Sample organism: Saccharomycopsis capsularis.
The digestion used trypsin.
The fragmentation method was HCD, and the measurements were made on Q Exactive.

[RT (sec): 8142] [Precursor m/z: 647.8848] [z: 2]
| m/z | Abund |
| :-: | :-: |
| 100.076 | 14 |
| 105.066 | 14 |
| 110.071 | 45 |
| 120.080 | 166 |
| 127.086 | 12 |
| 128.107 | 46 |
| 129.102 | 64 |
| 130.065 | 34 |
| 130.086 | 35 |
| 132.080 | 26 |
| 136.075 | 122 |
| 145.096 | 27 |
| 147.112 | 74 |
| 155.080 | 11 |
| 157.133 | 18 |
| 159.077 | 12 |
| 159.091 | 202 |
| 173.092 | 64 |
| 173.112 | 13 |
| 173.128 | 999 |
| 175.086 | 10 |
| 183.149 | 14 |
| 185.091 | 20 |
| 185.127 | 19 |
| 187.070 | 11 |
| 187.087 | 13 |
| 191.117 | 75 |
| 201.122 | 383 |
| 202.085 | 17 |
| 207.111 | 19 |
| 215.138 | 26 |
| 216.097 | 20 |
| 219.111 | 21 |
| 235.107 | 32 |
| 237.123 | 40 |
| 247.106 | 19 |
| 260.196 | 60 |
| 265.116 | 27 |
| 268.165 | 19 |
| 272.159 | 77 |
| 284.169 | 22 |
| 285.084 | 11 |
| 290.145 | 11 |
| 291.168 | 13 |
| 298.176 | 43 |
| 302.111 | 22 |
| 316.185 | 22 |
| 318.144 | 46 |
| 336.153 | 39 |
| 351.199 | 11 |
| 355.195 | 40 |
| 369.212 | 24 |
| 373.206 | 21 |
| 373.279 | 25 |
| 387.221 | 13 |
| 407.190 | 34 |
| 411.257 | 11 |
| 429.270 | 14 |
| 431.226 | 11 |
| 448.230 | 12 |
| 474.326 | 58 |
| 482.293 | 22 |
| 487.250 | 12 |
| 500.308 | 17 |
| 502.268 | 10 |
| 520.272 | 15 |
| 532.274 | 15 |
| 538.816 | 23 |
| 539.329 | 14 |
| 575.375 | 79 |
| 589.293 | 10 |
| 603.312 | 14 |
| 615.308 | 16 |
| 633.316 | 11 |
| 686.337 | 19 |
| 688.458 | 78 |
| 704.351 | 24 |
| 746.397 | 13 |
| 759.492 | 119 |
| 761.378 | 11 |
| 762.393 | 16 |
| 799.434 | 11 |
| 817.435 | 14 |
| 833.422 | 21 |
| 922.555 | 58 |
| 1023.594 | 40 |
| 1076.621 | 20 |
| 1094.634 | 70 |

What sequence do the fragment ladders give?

Precursor at m/z 647.8848 and 2+, hence neutral mass 1293.755 Da.

The y series goes from the C-terminus, and its starting value is water plus a proton (19.018):
y1 147.112: +128.094 = K
y2 260.196: +113.084 = L/I
y3 373.279: +113.083 = L/I
y4 474.326: +101.047 = T
y5 575.375: +101.049 = T
y6 688.458: +113.083 = L/I
y7 759.492: +71.034 = A
y8 922.555: +163.063 = Y
y9 1023.594: +101.039 = T
y10 1094.634: +71.040 = A
Whole peptide (MH+) minus the last y ion: 200.13 = a gap that could be L/I + S, or T + V

b-ion series, N-terminus onward, starting at 1.007 (a proton):
b2 201.122: +200.115 = a gap that could be L/I + S, or T + V
b3 272.159: +71.037 = A
b4 373.206: +101.047 = T

From these steps alone: (200.115 Da)ATYALTTLLK. Each L may be isoleucine.

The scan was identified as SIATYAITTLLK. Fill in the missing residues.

- SI: calculated 200.116, observed 200.115
Total: 1293.754 Da calculated, 1293.755 Da from the precursor.

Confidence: confident, 99%
Interpreted peaks: 147.112 = y1; 260.196 = y2; 373.279 = y3; 474.326 = y4; 575.375 = y5; 688.458 = y6; 759.492 = y7; 922.555 = y8; 1023.594 = y9; 1094.634 = y10; 201.122 = b2; 272.159 = b3; 373.206 = b4; 129.102 = y1-H2O; 130.086 = y1-NH3; 1076.621 = y10-H2O; 538.816 = y10-H2O^2+; 355.195 = b4-H2O; 589.293 = b6-H2O; 173.128 = a2; 145.096 = internal AT-CO; 155.080 = internal AT-H2O; 157.133 = internal IA-CO; 173.092 = internal AT; 185.127 = internal IA; 207.111 = internal YA-CO; 215.138 = internal IT; 235.107 = internal YA; 237.123 = internal TY-CO; 247.106 = internal TY-H2O; 265.116 = internal TY; 298.176 = internal ITT-H2O; 316.185 = internal ITT; 318.144 = internal ATY-H2O; 336.153 = internal ATY; 387.221 = internal AITT; 407.190 = internal ATYA; 429.270 = internal ITTL; 136.075 = immonium Y